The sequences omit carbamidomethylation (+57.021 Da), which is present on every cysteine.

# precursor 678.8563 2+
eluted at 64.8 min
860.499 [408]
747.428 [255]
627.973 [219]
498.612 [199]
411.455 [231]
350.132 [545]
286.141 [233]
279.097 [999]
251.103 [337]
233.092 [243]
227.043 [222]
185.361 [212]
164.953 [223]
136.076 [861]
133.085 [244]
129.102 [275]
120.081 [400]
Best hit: YDAFLASESLIK
Estimated probability: 0.85
Mods: none | Elemental formula: C63H97N13O20 | Monoisotopic mass: 1355.6973 Da | Cleavages seen: 4 of 11
Ions assigned: {"imm. F": 120.081, "y1-H2O+": 129.102, "imm. Y": 136.076, "a2+": 251.103, "b2+": 279.097, "b3+": 350.132, "y7+": 747.428, "y8+": 860.499}

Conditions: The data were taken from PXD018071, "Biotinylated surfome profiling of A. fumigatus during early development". Organism: Aspergillus fumigatus CEA10. Conditions of this sample: strain: CEA10; extract: SDS buffer extract. Protein cleavage by trypsin. Mass spectrometer used: Q Exactive HF.